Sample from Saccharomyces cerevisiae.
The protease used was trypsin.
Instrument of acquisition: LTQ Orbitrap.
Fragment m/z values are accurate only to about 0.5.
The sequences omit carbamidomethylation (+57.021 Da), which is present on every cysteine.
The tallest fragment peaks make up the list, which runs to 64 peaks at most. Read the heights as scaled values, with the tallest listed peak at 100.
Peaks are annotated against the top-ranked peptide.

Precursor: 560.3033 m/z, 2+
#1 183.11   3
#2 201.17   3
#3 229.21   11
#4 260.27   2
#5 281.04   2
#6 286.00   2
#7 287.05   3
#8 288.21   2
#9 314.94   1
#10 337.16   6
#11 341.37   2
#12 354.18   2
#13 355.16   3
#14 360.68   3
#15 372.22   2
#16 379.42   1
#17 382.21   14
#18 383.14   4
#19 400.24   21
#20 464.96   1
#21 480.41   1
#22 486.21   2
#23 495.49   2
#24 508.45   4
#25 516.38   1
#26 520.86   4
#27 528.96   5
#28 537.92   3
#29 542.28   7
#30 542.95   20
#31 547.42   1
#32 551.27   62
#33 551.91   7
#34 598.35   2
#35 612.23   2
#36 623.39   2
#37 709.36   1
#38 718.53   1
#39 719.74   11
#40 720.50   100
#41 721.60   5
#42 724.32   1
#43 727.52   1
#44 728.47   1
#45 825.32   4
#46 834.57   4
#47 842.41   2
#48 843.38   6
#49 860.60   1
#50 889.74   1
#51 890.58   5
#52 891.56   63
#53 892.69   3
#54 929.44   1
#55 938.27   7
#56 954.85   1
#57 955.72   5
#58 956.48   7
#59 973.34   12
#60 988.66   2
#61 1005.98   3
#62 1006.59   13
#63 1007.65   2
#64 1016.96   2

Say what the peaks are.
a2 201.17
b2 229.21
a4 372.22
b4-H2O 382.21
b4 400.24
y4 508.45
p-H2O 2+ 551.27
y6 720.50
y6 iso1 721.60
y7 834.57
y8 891.56
y8 iso1 892.69
y9 1006.59
y9 iso1 1007.65

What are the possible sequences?
IDGNPDELIK(+6.02)
Confidence: near certain

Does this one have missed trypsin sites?
None present.

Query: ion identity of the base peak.
That peak, m/z 720.50, is y6: the last 6 residues (PDELIK), charge 1+.

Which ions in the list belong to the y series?
y4, y6, y7, y8 and y9.

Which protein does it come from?
Proteasome subunit alpha type-6 (PRE5, P40302), residues 182 to 191.